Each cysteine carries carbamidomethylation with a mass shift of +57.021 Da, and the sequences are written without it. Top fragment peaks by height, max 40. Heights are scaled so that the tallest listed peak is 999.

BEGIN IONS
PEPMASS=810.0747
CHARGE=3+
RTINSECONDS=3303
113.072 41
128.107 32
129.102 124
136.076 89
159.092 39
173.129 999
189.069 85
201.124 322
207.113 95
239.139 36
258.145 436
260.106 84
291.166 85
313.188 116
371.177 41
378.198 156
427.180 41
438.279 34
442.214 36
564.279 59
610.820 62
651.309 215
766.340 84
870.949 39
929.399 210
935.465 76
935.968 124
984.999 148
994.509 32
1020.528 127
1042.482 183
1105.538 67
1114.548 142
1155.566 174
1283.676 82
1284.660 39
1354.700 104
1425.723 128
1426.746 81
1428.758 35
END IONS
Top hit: SLGMAVEDTVAAKLIYDSWSSGK
Conf.: very strong
Other candidates: none
Modifications: none | Chemical formula: C107H170N26O36S | Monoisotopic mass: 2427.1992 Da | Error: +1.3 ppm | Cleavages seen: 17 of 22 | From protein: Ketimine reductase mu-crystallin (CRYM, Q14894) | Species: Homo sapiens | Measured neutral mass: 2427.202 Da
Fragment assignments:
291.166,y3
378.198,y4
564.279,y5
651.309,y6
766.340,y7
929.399,y8
1042.482,y9
1155.566,y10
1283.676,y11
1354.700,y12
1425.723,y13
870.949,y16++
935.465,y17++
984.999,y18++
1020.528,y19++
1114.548,y21++
201.124,b2
258.145,b3
129.102,y1-H2O
1105.538,y21-H2O++
371.177,b4-H2O
442.214,b5-H2O
173.129,a2
189.069,internal GM
260.106,internal GMA
136.076,Y immonium
159.092,W immonium
935.968,y17++ M+1

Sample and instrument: The sample material stems from Homo sapiens. Cleaved with trypsin. Fragmentation method: HCD.